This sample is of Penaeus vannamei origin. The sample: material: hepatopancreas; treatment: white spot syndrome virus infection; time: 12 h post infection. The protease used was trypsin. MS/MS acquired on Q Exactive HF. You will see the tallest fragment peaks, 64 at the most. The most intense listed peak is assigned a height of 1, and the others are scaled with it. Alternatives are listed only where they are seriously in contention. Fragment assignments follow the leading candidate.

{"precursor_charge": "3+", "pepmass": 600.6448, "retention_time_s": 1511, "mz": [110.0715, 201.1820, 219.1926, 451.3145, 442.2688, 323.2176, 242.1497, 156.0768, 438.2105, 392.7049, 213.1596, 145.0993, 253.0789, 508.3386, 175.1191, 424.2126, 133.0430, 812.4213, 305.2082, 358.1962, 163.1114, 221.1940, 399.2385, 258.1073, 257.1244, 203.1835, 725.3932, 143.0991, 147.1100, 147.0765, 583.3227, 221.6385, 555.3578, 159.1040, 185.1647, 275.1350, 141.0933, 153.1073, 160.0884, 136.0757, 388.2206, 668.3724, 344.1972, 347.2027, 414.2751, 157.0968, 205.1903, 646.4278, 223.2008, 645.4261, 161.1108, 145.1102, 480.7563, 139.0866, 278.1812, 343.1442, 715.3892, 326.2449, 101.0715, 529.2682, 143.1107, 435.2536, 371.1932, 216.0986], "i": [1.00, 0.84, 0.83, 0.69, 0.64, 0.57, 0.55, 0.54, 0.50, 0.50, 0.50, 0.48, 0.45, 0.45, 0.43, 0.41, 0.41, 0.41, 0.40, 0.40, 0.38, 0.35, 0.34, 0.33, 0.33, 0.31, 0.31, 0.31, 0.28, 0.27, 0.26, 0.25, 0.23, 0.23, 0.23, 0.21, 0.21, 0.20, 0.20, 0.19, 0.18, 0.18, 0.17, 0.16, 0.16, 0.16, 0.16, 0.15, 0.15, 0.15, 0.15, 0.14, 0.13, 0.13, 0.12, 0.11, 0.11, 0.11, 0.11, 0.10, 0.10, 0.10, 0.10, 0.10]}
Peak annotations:
  451.3145 y1
  508.3386 y2
  668.3724 y3
  725.3932 y4
  812.4213 y5
  442.2688 b1
  221.6385 b1 2+
  555.3578 b2
  278.1812 b2 2+
  715.3892 b3
  358.1962 b3 2+
  438.2105 b4 2+
  529.2682 b6-H2O 2+
  414.2751 a1
  110.0715 imm. H
  133.0430 imm. C(cam)
Best hit: [iTRAQ8plex]-HLC[Carbamidomethyl]C[Carbamidomethyl]LSGC[Carbamidomethyl]GK[iTRAQ8plex] [very strong]
Mods: an iTRAQ 8-plex tag on the N-terminus, carbamidomethylation on C3, carbamidomethylation on C4, carbamidomethylation on C8 and an iTRAQ 8-plex tag on K10
Elemental formula: C60[13C]14H126N22[15N]2O21S3
Monoisotopic mass: 1798.9102 Da
Cleavages seen: 9 of 9
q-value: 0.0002
Protein: Type IV crustin cruIV (CruIV, A0A7L9R3M6)
Taxon: Penaeus vannamei
Measured neutral mass: 1798.913 Da